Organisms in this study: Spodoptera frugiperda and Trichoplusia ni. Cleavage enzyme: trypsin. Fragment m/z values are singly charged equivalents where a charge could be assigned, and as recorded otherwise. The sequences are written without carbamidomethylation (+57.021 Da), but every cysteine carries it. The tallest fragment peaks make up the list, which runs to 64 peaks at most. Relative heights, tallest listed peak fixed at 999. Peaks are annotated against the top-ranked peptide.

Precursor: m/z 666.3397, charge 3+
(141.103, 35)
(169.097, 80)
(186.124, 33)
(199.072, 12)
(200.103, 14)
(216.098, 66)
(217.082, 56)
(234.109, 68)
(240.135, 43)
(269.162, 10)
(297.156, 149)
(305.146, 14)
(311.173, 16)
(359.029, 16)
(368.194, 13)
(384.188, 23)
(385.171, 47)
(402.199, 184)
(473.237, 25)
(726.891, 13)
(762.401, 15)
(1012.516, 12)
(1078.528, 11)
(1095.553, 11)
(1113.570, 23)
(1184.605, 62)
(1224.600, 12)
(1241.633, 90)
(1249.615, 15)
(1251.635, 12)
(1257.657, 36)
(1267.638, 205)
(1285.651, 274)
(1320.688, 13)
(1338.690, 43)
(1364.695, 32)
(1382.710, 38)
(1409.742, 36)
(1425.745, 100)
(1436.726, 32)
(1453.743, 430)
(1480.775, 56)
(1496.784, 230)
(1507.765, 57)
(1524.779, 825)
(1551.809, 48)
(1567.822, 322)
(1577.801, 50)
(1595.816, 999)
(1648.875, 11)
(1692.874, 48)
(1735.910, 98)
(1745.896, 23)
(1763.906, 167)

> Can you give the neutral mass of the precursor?
Neutral mass = 3 × (m/z − 1.00728) = 1995.997 Da.

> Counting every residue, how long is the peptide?
It has 20 residues.

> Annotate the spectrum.
234.11 [y2] | 305.15 [y3] | 402.20 [y4] | 473.24 [y5] | 1012.52 [b9] | 1113.57 [b10] | 1184.61 [b11] | 1285.65 [b12] | 1382.71 [b13] | 1453.74 [b14] | 1524.78 [b15] | 1595.82 [b16] | 1692.87 [b17] | 1763.91 [b18] | 216.10 [y2-18] | 217.08 [y2-17] | 384.19 [y4-18] | 385.17 [y4-17] | 368.19 [b3-17] | 1095.55 [b10-18] | 1267.64 [b12-18] | 1364.70 [b13-18] | 1436.73 [b14-17] | 1507.77 [b15-17] | 1577.80 [b16-18] | 1745.90 [b18-18] | 1257.66 [a12] | 1425.75 [a14] | 1496.78 [a15] | 1567.82 [a16] | 1735.91 [a18] | 141.10 [int(PA-28)] | 169.10 [int(PA)] | 200.10 [int(AQ)] | 240.14 [int(PAA)] | 297.16 [int(PAQ)] | 311.17 [int(PAAA)]

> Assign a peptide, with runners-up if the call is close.
DRIREEAAATATPAAAPAQS
Reliability: very strong, 99%

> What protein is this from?
60S ribosomal protein L3 (LOC113506956, A0A7E5WYP5, Trichoplusia ni), residues 395 to 414.

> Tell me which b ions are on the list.
b9, b10, b11, b12, b13, b14, b15, b16, b17 and b18.

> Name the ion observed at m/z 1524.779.
m/z 1524.779 = b15; the first 15 residues (DRIREEAAATATPAA), charge 1+.

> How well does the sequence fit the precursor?
The calculated m/z equals 666.3397; accordingly, the error equals -0.1 ppm.